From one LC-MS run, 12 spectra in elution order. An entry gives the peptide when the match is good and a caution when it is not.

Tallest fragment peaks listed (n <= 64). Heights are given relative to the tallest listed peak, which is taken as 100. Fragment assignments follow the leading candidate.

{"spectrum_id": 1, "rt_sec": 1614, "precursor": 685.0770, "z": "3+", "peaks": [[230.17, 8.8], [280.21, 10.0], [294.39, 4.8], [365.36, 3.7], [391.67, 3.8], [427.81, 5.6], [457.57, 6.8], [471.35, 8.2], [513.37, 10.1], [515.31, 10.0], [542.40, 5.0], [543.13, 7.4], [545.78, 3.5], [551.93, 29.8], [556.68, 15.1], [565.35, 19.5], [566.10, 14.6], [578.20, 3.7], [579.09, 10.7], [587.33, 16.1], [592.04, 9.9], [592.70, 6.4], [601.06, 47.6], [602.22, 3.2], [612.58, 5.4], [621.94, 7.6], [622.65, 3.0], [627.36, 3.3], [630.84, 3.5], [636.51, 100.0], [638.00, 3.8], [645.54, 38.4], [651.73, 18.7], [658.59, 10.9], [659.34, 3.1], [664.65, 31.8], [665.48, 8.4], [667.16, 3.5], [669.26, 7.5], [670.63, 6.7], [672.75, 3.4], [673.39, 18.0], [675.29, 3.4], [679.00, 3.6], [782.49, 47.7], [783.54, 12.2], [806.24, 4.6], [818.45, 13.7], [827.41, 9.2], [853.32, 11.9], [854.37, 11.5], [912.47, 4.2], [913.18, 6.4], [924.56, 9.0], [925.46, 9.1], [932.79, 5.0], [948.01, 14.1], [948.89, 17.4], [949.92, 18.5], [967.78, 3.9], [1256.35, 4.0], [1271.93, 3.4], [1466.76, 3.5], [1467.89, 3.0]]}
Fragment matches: [(782.49, "y7"), (391.67, "y7 2+"), (853.32, "y8"), (513.37, "y10 2+"), (556.68, "y11 2+"), (1256.35, "y13"), (1466.76, "y15"), (587.33, "b1"), (294.39, "b1 2+"), (471.35, "b5 2+"), (515.31, "b6 2+"), (565.35, "b7 2+"), (601.06, "b8 2+"), (636.51, "b9 2+"), (827.41, "b12 2+"), (551.93, "b12 3+"), (967.78, "b15 2+"), (645.54, "b15 3+"), (627.36, "b9-H2O 2+"), (592.04, "b8-H2O 2+ or y12-NH3 2+"), (818.45, "b12-NH3 2+ or b12-H2O 2+"), (924.56, "y9 or b5-NH3"), (783.54, "y7 M+1"), (1467.89, "y15 M+1")]
Call: (tmt)-K(tmt)PLGSSTAAPQRPIAT, 99%
Measured neutral mass: 2052.209 Da; Residues whose order the peaks leave open: P2-L3, G4-S5, P10-R12, P13-A15

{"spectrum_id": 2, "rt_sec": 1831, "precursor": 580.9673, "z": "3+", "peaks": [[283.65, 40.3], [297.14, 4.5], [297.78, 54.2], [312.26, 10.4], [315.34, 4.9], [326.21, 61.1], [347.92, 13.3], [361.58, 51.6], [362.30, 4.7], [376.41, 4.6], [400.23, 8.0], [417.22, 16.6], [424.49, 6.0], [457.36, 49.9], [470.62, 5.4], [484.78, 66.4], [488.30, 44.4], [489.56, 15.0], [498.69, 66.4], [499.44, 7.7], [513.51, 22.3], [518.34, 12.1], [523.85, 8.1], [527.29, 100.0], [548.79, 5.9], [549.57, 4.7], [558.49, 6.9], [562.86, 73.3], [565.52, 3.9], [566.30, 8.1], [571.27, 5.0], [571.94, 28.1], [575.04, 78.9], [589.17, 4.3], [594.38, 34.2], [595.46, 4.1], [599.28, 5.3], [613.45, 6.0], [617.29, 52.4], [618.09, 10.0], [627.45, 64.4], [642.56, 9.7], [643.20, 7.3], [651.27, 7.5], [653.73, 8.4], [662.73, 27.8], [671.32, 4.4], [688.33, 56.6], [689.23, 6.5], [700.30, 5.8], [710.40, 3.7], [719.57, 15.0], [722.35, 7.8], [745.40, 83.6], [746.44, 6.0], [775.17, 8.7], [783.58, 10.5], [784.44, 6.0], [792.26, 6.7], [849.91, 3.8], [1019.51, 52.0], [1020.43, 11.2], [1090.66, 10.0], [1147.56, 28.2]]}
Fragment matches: [(417.22, "y3"), (488.30, "y4"), (617.29, "y5"), (688.33, "y6"), (745.40, "y7"), (1019.51, "y9"), (1090.66, "y10"), (1147.56, "y11"), (700.30, "y14 2+"), (457.36, "b3"), (594.38, "b4"), (297.78, "b4 2+"), (651.27, "b5"), (326.21, "b5 2+"), (722.35, "b6"), (361.58, "b6 2+"), (498.69, "b8 2+"), (527.29, "b9 2+"), (562.86, "b10 2+"), (627.45, "b11 2+"), (719.57, "b13 2+"), (599.28, "y5-H2O"), (518.34, "b9-H2O 2+"), (710.40, "b13-H2O 2+"), (775.17, "b14-H2O 2+"), (315.34, "a1"), (575.04, "precursor-H2O 3+"), (595.46, "b4 M+1"), (689.23, "y6 M+1"), (746.44, "y7 M+1"), (1020.43, "y9 M+1")]
Call: (tmt)-IGGHGAE(-h2o)YGAEALER, 90%
Measured neutral mass: 1739.880 Da; Residues whose order the peaks leave open: E7-Y8, E14-R15

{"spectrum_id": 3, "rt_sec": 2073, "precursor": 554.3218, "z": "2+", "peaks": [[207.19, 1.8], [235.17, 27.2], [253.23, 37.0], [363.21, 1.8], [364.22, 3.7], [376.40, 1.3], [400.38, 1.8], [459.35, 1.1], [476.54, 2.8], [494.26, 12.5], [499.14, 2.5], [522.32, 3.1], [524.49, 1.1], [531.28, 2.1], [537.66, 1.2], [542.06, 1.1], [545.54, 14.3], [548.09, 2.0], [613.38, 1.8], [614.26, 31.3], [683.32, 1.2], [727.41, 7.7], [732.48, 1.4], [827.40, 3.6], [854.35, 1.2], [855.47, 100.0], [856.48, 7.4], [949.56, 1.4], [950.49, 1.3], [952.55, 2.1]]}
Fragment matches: [(253.23, "y2"), (494.26, "y4"), (499.14, "b3"), (614.26, "b4"), (727.41, "b5"), (855.47, "b6"), (952.55, "b7"), (235.17, "y2-H2O"), (364.22, "y3-NH3"), (827.40, "a6"), (545.54, "precursor-H2O 2+"), (856.48, "b6 M+1")]
Call: (tmt)-GLVDIQPH, 99%
Measured neutral mass: 1106.629 Da; Residues whose order the peaks leave open: G1-V3

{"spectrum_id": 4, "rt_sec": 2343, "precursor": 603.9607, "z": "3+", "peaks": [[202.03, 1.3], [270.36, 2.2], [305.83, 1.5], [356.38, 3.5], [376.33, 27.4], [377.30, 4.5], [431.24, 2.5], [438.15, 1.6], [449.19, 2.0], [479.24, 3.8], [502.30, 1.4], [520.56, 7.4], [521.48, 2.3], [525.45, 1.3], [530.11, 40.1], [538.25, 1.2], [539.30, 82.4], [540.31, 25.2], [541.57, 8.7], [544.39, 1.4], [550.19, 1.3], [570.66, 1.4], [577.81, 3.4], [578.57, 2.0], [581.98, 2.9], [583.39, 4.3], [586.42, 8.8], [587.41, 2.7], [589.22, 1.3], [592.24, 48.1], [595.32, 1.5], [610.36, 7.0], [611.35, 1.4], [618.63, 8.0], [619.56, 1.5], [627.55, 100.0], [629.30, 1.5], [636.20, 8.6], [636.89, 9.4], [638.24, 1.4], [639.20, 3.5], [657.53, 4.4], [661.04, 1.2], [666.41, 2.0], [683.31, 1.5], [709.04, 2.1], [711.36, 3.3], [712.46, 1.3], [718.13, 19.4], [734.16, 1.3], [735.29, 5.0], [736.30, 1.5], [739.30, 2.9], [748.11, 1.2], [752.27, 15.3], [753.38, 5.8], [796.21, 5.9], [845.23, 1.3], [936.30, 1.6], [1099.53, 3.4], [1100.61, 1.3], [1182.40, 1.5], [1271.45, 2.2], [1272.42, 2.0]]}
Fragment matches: [(376.33, "y1"), (539.30, "y2"), (270.36, "y2 2+"), (610.36, "y3"), (711.36, "y4"), (356.38, "y4 2+"), (530.11, "y7 2+"), (586.42, "y8 2+"), (666.41, "y9 2+"), (479.24, "b4"), (639.20, "b5"), (752.27, "b6"), (1099.53, "b9"), (1271.45, "b11"), (636.20, "b11 2+"), (718.13, "b12 2+"), (735.29, "b6-NH3"), (627.55, "b11-H2O 2+"), (541.57, "b9-H2O 2+ or b9-NH3 2+"), (592.24, "b10-H2O 2+ or y3-H2O"), (377.30, "y1 M+1"), (540.31, "y2 M+1"), (611.35, "y3 M+1"), (712.46, "y4 M+1"), (736.30, "b6-NH3 M+1"), (753.38, "b6 M+1"), (1100.61, "b9 M+1"), (1272.42, "b11 M+1")]
Call: NSNYC(cam)LPSYTAYK(tmt), 99%
Measured neutral mass: 1808.860 Da; Residues whose order the peaks leave open: N1-Y4, P7-Y9

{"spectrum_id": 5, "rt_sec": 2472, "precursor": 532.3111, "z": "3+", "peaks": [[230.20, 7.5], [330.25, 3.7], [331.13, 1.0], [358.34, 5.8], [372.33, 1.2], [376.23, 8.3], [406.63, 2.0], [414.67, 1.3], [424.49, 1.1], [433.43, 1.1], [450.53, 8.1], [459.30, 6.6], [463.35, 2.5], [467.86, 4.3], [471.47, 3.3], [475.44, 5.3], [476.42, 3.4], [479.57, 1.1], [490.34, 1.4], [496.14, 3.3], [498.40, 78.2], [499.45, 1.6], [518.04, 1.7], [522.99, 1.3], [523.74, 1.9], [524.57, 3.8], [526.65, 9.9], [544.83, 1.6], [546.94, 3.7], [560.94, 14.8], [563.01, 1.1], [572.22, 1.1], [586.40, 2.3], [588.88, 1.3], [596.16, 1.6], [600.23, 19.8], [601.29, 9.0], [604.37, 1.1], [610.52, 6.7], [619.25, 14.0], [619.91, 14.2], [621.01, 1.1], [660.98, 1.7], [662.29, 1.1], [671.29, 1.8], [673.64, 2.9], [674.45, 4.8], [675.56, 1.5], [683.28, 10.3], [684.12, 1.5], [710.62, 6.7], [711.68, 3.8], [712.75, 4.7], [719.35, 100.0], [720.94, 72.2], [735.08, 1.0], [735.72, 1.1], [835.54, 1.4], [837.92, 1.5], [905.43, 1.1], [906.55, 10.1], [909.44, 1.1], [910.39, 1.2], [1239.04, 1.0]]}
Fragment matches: nothing assigned
Call: no peptide assigned
Measured neutral mass: 1593.911 Da

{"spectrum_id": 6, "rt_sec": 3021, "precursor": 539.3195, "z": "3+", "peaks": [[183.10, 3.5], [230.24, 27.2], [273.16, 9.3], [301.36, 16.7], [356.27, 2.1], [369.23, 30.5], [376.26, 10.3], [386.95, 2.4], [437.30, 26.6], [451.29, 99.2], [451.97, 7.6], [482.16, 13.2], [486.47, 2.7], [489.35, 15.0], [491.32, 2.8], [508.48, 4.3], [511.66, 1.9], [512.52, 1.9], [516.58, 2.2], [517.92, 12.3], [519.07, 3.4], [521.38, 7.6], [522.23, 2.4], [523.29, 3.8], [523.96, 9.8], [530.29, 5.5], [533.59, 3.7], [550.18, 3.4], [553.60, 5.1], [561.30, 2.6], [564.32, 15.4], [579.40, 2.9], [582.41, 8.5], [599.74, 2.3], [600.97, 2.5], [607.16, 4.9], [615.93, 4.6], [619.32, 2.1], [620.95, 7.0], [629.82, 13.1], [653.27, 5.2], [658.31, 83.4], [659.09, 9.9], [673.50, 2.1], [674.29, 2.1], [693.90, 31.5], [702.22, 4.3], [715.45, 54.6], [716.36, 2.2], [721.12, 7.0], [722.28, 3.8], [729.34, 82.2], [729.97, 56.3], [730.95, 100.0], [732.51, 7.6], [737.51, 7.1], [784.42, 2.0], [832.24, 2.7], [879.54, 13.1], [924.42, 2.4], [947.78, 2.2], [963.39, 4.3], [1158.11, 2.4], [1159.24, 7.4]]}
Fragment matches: nothing assigned
Call: no confident match
Measured neutral mass: 1614.937 Da

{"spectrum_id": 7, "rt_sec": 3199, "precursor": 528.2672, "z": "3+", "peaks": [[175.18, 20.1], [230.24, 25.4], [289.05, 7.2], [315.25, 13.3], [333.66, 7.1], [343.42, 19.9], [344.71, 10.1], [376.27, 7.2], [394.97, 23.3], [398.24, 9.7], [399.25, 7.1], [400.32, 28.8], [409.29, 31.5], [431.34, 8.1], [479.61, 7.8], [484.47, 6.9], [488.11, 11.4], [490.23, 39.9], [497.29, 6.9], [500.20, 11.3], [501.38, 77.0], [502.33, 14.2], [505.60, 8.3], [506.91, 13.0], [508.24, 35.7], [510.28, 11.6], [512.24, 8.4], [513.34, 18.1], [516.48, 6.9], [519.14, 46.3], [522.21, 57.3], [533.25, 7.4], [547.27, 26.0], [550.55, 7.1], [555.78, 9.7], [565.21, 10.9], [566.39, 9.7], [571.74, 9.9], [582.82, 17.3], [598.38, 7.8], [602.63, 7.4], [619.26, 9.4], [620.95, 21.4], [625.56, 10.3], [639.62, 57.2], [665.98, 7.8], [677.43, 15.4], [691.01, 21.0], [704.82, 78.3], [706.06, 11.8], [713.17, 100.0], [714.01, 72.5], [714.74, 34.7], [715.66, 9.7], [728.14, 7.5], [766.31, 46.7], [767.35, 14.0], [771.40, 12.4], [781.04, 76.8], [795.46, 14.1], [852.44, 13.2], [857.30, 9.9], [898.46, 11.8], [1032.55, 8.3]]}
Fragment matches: [(175.18, "y1"), (490.23, "y4"), (394.97, "y6 2+"), (620.95, "y10 2+"), (343.42, "b1"), (400.32, "b2"), (333.66, "b4 2+"), (795.46, "b5"), (398.24, "b5 2+"), (547.27, "b7 2+"), (582.82, "b8 2+"), (639.62, "b9 2+"), (704.82, "b10 2+"), (289.05, "y2-NH3"), (315.25, "a1"), (501.38, "a3")]
Call: (tmt)-LGEHEFEALMR, carrying a sodium ion in place of a proton (+21.982 Da) at an undetermined site, 90%
Measured neutral mass: 1581.780 Da

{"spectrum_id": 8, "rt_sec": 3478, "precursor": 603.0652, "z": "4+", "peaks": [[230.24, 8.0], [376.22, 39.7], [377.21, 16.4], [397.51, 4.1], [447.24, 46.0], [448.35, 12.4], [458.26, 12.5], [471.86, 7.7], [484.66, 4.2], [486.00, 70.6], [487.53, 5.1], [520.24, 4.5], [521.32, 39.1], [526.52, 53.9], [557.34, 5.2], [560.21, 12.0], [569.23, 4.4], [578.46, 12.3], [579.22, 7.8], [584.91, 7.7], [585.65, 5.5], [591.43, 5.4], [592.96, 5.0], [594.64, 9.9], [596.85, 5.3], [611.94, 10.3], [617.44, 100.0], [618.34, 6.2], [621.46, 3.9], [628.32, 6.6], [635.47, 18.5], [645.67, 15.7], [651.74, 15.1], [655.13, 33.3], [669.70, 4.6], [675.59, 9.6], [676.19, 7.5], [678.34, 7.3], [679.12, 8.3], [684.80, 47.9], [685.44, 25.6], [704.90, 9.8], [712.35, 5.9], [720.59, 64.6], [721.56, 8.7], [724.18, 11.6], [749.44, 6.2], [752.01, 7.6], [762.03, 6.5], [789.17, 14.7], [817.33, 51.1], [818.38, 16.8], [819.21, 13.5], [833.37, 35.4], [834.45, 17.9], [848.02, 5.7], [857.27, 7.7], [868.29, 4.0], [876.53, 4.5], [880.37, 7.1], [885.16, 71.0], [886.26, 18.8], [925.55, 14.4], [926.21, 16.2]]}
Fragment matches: [(376.22, "y1"), (447.24, "y2"), (560.21, "y3"), (578.46, "y9 2+"), (635.47, "y10 2+"), (720.59, "y12 2+"), (789.17, "y13 2+"), (526.52, "y13 3+"), (458.26, "b2"), (557.34, "b3"), (833.37, "b5"), (486.00, "b6 2+"), (925.55, "b15 2+"), (521.32, "b7 2+ or y8 2+"), (684.80, "y11 2+ or b10 2+"), (448.35, "y2 M+1"), (834.45, "b5 M+1")]
Call: (tmt)-VEVFEHAVNNTAGDDLAK(tmt) and a sodium ion in place of a proton (+21.982 Da), position not fixed by the fragments, 90%
Measured neutral mass: 2408.232 Da

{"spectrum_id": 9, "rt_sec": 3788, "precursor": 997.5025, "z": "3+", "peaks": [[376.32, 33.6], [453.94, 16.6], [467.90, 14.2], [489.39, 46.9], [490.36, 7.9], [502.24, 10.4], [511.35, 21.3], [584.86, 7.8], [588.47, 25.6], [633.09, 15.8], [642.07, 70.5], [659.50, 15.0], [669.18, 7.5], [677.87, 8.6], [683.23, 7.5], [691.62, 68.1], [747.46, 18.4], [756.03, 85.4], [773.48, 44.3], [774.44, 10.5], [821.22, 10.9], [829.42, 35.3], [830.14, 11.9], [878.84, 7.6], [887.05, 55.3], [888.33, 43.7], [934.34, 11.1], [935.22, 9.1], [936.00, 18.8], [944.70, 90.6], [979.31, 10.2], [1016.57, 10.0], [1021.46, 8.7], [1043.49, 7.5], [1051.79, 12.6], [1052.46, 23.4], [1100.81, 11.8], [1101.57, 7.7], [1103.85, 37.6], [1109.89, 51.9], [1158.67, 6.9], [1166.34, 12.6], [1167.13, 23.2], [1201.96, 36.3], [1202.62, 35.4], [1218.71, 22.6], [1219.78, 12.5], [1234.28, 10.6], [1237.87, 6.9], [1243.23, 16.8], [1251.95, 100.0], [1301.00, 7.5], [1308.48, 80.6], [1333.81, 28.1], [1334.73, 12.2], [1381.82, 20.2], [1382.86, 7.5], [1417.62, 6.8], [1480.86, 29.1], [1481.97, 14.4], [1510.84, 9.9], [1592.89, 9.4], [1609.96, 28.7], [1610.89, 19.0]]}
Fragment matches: [(376.32, "y1"), (489.39, "y2"), (588.47, "y3"), (659.50, "y4"), (773.48, "y5"), (888.33, "y6"), (1016.57, "y7"), (1103.85, "y8"), (1218.71, "y9"), (1333.81, "y10"), (1480.86, "y11"), (1609.96, "y12"), (934.34, "b7"), (467.90, "b7 2+"), (1021.46, "b8"), (584.86, "b9 2+"), (642.07, "b10 2+"), (1381.82, "b11"), (691.62, "b11 2+"), (1510.84, "b12"), (756.03, "b12 2+"), (829.42, "b13 2+"), (887.05, "b14 2+"), (944.70, "b15 2+"), (1052.46, "b17 2+"), (1109.89, "b18 2+"), (1201.96, "b20 2+"), (1251.95, "b21 2+"), (1308.48, "b22 2+"), (1100.81, "b18-H2O 2+"), (511.35, "b3-H2O or b8 2+"), (490.36, "y2 M+1"), (774.44, "y5 M+1"), (1219.78, "y9 M+1"), (1334.73, "y10 M+1"), (1382.86, "b11 M+1"), (1481.97, "y11 M+1"), (1610.89, "y12 M+1")]
Call: (tmt)-SIVN(-nh3)NGHSFNVEFDDSQDNAVLK(tmt), 35%; or (tmt)-SIVNN(-nh3)GHSFNVEFDDSQDNAVLK(tmt), 35%; or another sequence or form, 30%
The doubt is over which residue is modified.
Measured neutral mass: 2989.486 Da

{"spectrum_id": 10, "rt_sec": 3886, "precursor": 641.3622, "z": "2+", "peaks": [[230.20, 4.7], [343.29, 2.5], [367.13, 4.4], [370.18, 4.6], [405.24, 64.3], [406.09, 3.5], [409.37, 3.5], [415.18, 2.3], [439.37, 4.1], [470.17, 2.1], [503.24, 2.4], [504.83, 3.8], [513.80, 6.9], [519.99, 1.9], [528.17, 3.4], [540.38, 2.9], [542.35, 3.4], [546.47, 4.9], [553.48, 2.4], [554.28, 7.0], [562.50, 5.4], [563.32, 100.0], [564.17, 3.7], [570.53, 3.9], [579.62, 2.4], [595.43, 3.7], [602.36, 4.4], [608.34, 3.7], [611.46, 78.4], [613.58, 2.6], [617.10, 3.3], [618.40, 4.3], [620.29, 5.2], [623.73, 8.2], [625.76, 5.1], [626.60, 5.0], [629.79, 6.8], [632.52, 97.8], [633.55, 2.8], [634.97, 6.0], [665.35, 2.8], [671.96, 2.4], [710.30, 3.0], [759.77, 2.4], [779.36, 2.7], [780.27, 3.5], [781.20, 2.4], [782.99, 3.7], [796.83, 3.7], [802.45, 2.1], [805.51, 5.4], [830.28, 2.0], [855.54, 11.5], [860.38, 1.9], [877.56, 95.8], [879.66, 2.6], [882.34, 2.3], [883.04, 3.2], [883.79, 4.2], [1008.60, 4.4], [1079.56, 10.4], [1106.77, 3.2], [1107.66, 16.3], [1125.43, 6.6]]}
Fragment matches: [(405.24, "y3"), (542.35, "y4"), (343.29, "b1"), (877.56, "b6"), (1008.60, "b7"), (1107.66, "b8"), (632.52, "precursor-H2O 2+"), (406.09, "y3 M+1")]
Call: (tmt)-IGLINDMVR and a sodium ion in place of a proton (+21.982 Da), position not fixed by the fragments, 90%
Measured neutral mass: 1280.710 Da

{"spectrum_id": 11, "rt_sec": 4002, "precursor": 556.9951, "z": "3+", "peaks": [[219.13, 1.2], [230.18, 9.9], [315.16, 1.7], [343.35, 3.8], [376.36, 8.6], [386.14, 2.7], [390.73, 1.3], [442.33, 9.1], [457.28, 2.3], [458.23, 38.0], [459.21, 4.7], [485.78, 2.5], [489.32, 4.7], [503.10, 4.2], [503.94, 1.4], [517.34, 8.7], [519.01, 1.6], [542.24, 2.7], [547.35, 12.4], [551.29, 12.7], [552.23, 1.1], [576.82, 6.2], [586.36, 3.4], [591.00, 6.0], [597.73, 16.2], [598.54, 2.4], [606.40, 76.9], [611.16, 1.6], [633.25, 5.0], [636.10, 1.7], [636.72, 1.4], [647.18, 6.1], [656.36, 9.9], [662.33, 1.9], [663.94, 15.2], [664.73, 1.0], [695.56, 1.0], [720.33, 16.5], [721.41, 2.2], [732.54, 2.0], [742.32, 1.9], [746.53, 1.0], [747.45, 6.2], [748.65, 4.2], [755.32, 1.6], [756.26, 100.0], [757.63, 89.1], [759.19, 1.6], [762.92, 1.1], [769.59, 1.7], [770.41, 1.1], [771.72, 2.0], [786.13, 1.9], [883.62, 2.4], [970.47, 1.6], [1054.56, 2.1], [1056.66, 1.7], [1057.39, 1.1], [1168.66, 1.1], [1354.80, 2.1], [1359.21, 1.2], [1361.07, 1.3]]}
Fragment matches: nothing assigned
Call: no confident match
Measured neutral mass: 1667.963 Da

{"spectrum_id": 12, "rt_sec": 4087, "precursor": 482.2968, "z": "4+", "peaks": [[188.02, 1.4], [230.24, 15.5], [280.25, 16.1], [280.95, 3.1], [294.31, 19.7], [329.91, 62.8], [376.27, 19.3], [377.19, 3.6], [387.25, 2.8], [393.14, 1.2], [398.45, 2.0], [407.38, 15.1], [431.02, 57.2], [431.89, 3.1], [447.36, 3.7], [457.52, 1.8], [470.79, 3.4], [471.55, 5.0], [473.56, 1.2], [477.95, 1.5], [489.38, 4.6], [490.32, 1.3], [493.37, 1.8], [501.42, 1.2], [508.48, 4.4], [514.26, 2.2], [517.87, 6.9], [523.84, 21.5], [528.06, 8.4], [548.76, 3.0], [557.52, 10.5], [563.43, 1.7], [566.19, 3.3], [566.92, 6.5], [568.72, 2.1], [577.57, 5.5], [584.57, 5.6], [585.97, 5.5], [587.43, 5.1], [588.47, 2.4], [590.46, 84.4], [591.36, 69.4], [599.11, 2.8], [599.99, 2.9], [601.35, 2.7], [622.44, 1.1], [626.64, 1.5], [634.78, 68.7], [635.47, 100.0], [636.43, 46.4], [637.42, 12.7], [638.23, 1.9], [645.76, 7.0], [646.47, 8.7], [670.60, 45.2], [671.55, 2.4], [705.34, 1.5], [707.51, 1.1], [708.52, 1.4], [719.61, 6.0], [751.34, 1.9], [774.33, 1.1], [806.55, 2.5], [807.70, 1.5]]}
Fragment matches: [(376.27, "y1"), (489.38, "y2"), (387.25, "y4 2+"), (557.52, "y7 2+"), (670.60, "y9 2+"), (587.43, "b1"), (294.31, "b1 2+"), (407.38, "b3 2+"), (528.06, "b5 2+"), (577.57, "b6 2+"), (719.61, "b8 2+"), (377.19, "y1 M+1"), (490.32, "y2 M+1"), (588.47, "b1 M+1")]
Call: (tmt)-K(tmt)PEQIVDFLK(tmt), carrying a sodium ion in place of a proton (+21.982 Da) at an undetermined site, 90%
Measured neutral mass: 1925.158 Da

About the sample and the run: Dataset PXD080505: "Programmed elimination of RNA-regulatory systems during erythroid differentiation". Species in the dataset: Homo sapiens and Mus musculus. Recorded for this sample: material: sorted blood reticulocytes; method: TMT multiplexed, SPS-MS3 with FAIMS; fraction: BPRP fraction 03. The protease used was trypsin. Tandem mass spectra were obtained by CID. Fragment tolerance: 0.5 m/z.